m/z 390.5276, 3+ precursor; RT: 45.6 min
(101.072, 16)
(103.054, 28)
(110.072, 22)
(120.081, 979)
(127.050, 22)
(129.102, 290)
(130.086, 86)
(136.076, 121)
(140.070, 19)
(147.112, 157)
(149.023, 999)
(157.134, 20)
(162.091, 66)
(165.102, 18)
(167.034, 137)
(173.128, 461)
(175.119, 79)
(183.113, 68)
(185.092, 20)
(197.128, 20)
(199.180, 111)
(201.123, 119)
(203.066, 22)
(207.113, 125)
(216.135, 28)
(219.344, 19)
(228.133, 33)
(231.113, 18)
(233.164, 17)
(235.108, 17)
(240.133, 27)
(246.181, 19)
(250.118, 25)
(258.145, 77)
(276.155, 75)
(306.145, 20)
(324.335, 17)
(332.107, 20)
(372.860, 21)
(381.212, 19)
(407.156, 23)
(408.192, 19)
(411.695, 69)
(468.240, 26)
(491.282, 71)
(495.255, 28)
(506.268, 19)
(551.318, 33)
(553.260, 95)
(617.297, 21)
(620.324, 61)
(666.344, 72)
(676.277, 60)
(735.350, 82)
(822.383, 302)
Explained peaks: Imm-F at 120.081, y1-H2O at 129.102, y1-NH3 at 130.086, y1 at 147.112, a2 at 207.113, b2 at 235.108, y2-H2O at 258.145, y2 at 276.155, internal SDE at 332.107, y7++ at 411.695, y8++ at 468.240, y4 at 491.282, y5 at 620.324, y6 at 735.350, y7 at 822.383
Best candidate: FSLSDESKEK, probability 99%
Modified residues: none | Formula: C50H80N12O20 | Precursor error: -0.2 ppm | Backbone bonds with an ion: 7 of 9 | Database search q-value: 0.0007 | Protein: Leucine--tRNA ligase (leuS, B9L687) | Observed mass: 1168.561 Da | Order taken from the database: F1-S2, S7-K8

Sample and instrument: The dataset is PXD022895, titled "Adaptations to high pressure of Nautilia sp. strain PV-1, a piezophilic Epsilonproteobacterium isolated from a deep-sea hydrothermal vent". The sample was prepared from Nautilia sp. PV-1. Cells lysed in Laemmli buffer with sonication and urea, SDS-PAGE gel bands trypsin-digested, peptides desalted on a precolumn and separated on a 75 µm nano column; label-free spectral counting on Q Exactive HF with nanoelectrospray. Recorded for this sample: strain: PV-1; material: cells; genome: NZ_CP026530. Proteolytic enzyme: trypsin. What were the spectra measured on? Q Exactive HF.